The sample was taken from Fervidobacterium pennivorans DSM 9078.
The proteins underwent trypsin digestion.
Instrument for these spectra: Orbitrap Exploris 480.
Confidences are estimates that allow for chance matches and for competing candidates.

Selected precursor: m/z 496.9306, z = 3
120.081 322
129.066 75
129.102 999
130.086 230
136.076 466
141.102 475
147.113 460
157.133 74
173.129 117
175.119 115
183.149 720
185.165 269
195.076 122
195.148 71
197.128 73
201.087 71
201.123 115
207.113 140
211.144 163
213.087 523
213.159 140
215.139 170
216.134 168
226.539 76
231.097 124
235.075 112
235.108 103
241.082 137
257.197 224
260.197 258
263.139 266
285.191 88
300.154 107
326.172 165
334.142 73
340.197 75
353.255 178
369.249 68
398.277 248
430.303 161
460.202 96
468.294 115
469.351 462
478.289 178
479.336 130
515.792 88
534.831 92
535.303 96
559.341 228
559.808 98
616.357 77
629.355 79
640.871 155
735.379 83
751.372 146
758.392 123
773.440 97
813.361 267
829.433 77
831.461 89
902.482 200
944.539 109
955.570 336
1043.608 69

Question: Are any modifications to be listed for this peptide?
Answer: None.

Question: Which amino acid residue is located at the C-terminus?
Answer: The residue is lysine (K).

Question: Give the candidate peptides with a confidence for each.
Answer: EELSKEDVEAVIK
Estimated probability: 0.99
Other possibilities: none close

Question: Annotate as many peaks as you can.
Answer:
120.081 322 n/a
129.066 75 n/a
129.102 999 y(1)-H2O
130.086 230 y(1)-NH3
136.076 466 n/a
141.102 475 n/a
147.113 460 y(1)
157.133 74 n/a
173.129 117 n/a
175.119 115 n/a
183.149 720 n/a
185.165 269 n/a
195.076 122 n/a
195.148 71 n/a
197.128 73 n/a
201.087 71 n/a
201.123 115 n/a
207.113 140 n/a
211.144 163 n/a
213.087 523 n/a
213.159 140 n/a
215.139 170 n/a
216.134 168 n/a
226.539 76 n/a
231.097 124 a(2)
235.075 112 n/a
235.108 103 n/a
241.082 137 b(2)-H2O
257.197 224 n/a
260.197 258 y(2)
263.139 266 n/a
285.191 88 n/a
300.154 107 n/a
326.172 165 n/a
334.142 73 n/a
340.197 75 n/a
353.255 178 n/a
369.249 68 n/a
398.277 248 n/a
430.303 161 y(4)
460.202 96 n/a
468.294 115 n/a
469.351 462 n/a
478.289 178 n/a
479.336 130 n/a
515.792 88 y(9)++
534.831 92 n/a
535.303 96 n/a
559.341 228 y(5)
559.808 98 n/a
616.357 77 n/a
629.355 79 n/a
640.871 155 n/a
735.379 83 n/a
751.372 146 n/a
758.392 123 n/a
773.440 97 y(7)
813.361 267 b(7)-H2O
829.433 77 n/a
831.461 89 n/a
902.482 200 y(8)
944.539 109 n/a
955.570 336 n/a
1043.608 69 n/a

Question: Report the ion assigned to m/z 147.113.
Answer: The ion at m/z 147.113 is y(1), corresponding to the last residue (K), charge 1+.

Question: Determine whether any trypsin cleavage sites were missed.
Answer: 1 in total, after K5.

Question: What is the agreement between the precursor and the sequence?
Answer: The error is -1.3 ppm, given a calculated m/z of 496.9312.

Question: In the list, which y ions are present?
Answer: y1, y2, y4, y5, y7, y8 and y9.